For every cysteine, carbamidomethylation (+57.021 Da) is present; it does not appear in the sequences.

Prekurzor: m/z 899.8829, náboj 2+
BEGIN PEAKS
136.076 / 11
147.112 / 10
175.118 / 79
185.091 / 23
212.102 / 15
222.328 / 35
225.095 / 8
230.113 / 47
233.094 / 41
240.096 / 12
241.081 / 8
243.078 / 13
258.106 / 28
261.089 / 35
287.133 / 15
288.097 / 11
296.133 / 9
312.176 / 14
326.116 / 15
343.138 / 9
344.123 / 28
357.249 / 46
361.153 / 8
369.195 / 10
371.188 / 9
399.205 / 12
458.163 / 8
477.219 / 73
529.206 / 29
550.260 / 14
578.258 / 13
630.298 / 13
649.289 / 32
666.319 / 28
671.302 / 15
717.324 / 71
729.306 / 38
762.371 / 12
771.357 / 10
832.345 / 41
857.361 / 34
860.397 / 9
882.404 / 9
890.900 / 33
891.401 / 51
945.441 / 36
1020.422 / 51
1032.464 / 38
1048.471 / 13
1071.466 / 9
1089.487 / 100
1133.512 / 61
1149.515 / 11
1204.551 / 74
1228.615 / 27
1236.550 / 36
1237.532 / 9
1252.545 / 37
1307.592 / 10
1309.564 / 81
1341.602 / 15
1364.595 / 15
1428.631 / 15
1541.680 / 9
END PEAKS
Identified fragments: y1 +R = 175.118, y2 +H = 312.176, y3 +S = 399.205, y6 +GSS = 630.298, y7 +S = 717.324, y8 +D = 832.345, y9 +L = 945.441, y10 +S = 1032.464, y11 +G = 1089.487, y12 +Y = 1252.545, y13 +G = 1309.564, b2 +EM = 261.089, y11-H2O = 1071.466, b2-H2O = 243.078, b3-H2O = 344.123, b5-H2O = 529.206, a2 = 233.094, int TQG = 287.133, int MTQ-H2O = 343.138, int MTQ = 361.153, imm(Y) = 136.076
Matches:
- EMTQGYGSLDSGSSSHR	99%
Molecular formula: C71H111N23O30S
Calculated mass: 1797.7588 Da
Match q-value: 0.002
Species: Mus musculus
Residues whose order the peaks leave open: E1-M2, T3-Q4, G12-S14

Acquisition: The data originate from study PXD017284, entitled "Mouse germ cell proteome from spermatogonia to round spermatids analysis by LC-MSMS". The sample analysed here came from Mus musculus. Digestion of the proteins employed trypsin. Acquisition: HCD on Q Exactive HF.